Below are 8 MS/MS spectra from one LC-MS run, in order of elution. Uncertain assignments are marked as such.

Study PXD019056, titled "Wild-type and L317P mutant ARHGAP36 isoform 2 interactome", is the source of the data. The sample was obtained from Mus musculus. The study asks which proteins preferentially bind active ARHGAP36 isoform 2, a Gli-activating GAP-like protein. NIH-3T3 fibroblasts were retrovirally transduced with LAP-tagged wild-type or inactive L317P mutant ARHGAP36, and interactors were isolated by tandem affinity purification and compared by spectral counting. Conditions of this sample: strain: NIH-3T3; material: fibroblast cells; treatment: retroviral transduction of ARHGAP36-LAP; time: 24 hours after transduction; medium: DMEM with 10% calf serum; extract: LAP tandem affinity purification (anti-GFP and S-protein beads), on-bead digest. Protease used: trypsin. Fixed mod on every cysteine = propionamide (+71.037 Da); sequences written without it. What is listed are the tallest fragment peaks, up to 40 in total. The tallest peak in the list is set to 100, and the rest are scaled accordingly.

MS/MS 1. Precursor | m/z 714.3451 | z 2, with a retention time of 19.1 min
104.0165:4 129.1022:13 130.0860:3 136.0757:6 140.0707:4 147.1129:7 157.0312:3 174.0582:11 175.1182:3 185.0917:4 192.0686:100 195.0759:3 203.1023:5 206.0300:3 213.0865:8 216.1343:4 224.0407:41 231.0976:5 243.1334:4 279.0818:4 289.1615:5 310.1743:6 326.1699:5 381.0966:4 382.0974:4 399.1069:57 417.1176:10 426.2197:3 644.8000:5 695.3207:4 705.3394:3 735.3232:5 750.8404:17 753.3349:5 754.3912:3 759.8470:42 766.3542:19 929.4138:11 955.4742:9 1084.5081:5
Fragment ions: y1 175.12; a2 203.10; b2-H2O 213.09; b2 231.10; y2 289.16; b3-H2O 326.17; y3 426.22; prec-H2O²⁺ 705.34; y6 754.39; y8 955.47; y9 1084.51
Matches: {"ETLESNTNLHNR": "90%"}
Precursor mass error: -3.1 ppm
Protein: E3 ubiquitin-protein ligase Praja-2 (Pja2, Q80U04)
Protein positions: 130-141

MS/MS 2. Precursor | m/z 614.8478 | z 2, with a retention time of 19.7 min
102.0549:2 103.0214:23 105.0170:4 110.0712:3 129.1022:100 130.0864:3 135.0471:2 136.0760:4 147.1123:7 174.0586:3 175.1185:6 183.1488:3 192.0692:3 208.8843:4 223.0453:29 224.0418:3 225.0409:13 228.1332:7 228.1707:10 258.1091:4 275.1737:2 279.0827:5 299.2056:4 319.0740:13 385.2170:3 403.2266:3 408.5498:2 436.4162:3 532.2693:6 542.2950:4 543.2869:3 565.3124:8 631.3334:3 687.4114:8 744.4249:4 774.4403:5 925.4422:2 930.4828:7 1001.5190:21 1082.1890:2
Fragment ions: immonium E 102.05; y1-H2O 129.10; y1-NH3 130.09; y1 147.11; b2 228.17; int AGE 258.11; y2 275.17; b3 299.21; y3-H2O 385.22; y3 403.23; y4 532.27; y10²⁺ 565.31; y5 631.33; y6 744.42; y8 930.48; y9 1001.52
Matches: {"VKAGELVEQQK": "99%"}
Precursor mass error: -1.0 ppm
Protein: Activator of basal transcription 1 (Abt1, Q9QYL7)
Protein positions: 2-12

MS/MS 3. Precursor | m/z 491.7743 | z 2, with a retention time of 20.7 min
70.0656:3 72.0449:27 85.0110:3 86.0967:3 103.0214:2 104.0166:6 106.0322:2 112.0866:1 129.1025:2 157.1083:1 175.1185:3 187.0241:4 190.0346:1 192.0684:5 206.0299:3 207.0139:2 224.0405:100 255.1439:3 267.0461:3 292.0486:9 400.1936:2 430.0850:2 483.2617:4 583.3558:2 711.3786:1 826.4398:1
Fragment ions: immonium P 70.07; immonium L/I 86.10; immonium R-NH3 112.09; y1-H2O 157.11; y1 175.12; y2-NH3 255.14; b3 400.19; prec-NH3²⁺ 483.26; y5 583.36; b6 711.38; y7 826.44
Matches: {"RNEPTLPR": "90%"}
Precursor mass error: -1.6 ppm
Protein: Rho GTPase-activating protein 36 (Arhgap36, B1AUC7)
Protein positions: 158-165

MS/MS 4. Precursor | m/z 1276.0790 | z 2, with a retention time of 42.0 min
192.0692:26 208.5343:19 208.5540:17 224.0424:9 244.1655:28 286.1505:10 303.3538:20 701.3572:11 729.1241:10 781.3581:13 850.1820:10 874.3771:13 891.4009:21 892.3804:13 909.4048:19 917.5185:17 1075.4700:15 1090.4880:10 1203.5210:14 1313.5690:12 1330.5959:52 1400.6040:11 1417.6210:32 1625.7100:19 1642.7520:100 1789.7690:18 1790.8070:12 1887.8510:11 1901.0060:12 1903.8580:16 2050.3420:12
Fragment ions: y2 244.17; y6 701.36; b9-H2O 891.40; b9-NH3 892.38; b9 909.40; y9 1075.47; b12-H2O 1203.52; y12-NH3 1313.57; y12 1330.60; y13-NH3 1400.60; y13 1417.62; y15-NH3 1625.71; y15 1642.75; y17 1903.86
Matches: {"AGPGTTYNFPQSPSANEMTNNQPK": "90%"}
Precursor mass error: -0.4 ppm
Protein: Melanoma-associated antigen D1 (Maged1, Q9QYH6)
Protein positions: 155-178

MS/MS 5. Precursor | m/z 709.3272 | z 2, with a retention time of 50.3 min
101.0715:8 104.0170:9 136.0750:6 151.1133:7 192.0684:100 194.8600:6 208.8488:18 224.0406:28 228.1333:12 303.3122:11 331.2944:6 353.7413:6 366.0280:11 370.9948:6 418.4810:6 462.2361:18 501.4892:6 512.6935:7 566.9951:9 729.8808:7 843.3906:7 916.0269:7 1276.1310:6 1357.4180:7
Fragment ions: immonium Y 136.08; b2 228.13; y4 462.24; y7 843.39
Matches: {"INDTMYFAPSMK": "90%"}
Precursor mass error: -1.3 ppm
Protein: H/ACA ribonucleoprotein complex non-core subunit NAF1 (Naf1, Q3UMQ8)
Protein positions: 262-273

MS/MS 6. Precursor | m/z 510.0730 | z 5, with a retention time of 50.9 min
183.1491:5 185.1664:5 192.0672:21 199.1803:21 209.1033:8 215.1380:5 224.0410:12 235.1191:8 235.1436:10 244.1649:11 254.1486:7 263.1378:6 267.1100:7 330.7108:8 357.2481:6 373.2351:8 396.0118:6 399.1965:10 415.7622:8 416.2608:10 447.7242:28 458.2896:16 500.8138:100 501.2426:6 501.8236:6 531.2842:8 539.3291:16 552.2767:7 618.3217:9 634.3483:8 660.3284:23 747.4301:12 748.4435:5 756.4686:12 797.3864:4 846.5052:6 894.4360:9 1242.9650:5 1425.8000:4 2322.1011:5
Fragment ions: a2 199.18; y6²⁺ 399.20; y3 416.26; y7²⁺ 447.72; y4 531.28; y10²⁺ 618.32; y5 660.33; y6 797.39; y7 894.44
Matches: {"LLTAHELPLDAHVLEPHEDLQR": "90%"}
Precursor mass error: -0.1 ppm
Protein: Splicing factor Cactin (Cactin, Q9CS00)
Protein positions: 577-598

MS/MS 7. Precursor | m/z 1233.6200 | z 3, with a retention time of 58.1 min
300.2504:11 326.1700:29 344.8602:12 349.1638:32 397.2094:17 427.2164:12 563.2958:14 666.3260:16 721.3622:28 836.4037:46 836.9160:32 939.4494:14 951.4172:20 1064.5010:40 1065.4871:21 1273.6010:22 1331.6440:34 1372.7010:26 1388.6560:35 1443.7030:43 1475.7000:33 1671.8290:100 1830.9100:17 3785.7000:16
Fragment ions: int PEV 326.17; y2 349.16; int VAPE 397.21; int PEVT 427.22; y4 563.30; y12²⁺ 666.33; y6 721.36; y8 951.42; y9 1064.50; y12 1331.64; b15 1372.70; y14 1475.70; y16 1671.83
Matches: {"LASPSGSTSSGLEVVAPEVTSAPVSGPGILDDSATICR": "90%"}
Precursor mass error: +0.7 ppm
Protein: Transcription intermediary factor 1-beta (Trim28, Q62318)
Protein positions: 592-629

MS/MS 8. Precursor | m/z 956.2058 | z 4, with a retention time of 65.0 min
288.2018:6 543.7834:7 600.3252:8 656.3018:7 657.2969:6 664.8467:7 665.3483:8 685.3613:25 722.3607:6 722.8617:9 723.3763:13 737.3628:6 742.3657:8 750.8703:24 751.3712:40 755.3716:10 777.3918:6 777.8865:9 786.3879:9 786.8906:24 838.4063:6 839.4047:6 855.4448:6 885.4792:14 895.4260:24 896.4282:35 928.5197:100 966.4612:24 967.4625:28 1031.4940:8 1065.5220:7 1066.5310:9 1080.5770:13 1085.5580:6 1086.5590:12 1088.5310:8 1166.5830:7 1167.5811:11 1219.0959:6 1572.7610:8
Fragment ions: y18²⁺ 1031.49
Matches: {"GLPWSCSIEDVQNFLSDCTIHDGVAGVHFIYTR": "60%"}